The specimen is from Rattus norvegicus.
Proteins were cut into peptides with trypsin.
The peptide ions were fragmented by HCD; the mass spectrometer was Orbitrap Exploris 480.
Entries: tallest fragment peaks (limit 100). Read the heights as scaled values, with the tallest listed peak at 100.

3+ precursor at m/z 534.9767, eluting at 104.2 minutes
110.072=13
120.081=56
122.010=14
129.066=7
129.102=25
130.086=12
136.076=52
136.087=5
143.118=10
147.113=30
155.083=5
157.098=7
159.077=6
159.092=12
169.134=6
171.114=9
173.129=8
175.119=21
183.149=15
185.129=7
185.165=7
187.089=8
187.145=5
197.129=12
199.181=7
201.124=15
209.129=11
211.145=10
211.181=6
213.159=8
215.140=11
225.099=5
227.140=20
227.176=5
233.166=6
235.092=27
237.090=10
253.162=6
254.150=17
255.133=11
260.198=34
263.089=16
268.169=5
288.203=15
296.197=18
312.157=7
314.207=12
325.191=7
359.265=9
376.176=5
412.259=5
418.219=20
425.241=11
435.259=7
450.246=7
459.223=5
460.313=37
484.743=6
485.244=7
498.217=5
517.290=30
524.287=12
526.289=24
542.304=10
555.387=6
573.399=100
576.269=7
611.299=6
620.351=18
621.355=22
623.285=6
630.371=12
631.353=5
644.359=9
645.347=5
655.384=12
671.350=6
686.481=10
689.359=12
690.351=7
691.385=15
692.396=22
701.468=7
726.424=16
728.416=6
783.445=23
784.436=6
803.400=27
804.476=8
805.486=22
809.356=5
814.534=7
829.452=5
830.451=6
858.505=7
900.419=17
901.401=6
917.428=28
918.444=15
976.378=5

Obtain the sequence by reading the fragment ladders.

For precursor m/z 534.9767 and charge 3+: neutral mass 1601.908 Da.

y ladder (C-terminus first), start = water + proton (19.018):
y1 147.113: +128.095 = K
y2 260.198: +113.085 = L/I
y3 359.265: +99.067 = V
y4 460.313: +101.048 = T
y5 573.399: +113.086 = L/I
y6 686.481: +113.082 = L/I
From the end of the y ladder to the whole peptide (MH+): 916.43 = a gap, not read here

With a proton (1.007) as the starting point, the b ladder from the N-terminus reads:
b2 211.145: +210.138 = perhaps L/I + P (order unknown)
b4 425.241: +214.096 = perhaps D + V (order unknown)
b5 526.289: +101.048 = T
b6 689.359: +163.070 = Y
b7 803.400: +114.041 = N
b8 917.428: +114.028 = N

That gives [210.138 Da][214.096 Da]TYNNLLTVLK; these steps do not settle the rest. Each L may be isoleucine.

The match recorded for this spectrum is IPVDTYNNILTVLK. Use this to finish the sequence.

IP weighs 210.137, for the gap of 210.138.
VD weighs 214.095, for the gap of 214.096.
The whole peptide comes to 1601.903 Da, against 1601.908 measured.

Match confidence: 99%
Matched peaks:
- 573.399: y5
- 136.076: immonium Y
- 460.313: y4
- 260.198: y2
- 147.113: y1
- 917.428: b8
- 803.400: b7
- 129.102: y1-H2O
- 526.289: b5
- 296.197: int. LTV-H2O
- 900.419: b8-NH3
- 183.149: a2
- 314.207: int. LTV
- 689.359: b6
- 130.086: y1-NH3
- 425.241: b4
- 211.145: b2
- 686.481: y6
- 359.265: y3
- 576.269: int. PVDTY
- 312.157: int. PVD
- 671.350: b6-H2O
- 555.387: y5-H2O
Likely interfering peptide: SHSWLESC(mmts)IVGWR (3+, m/z 535.92): y1 175.119, b2 225.099, y3 418.219, y4 517.290, b5 611.299, y5 630.371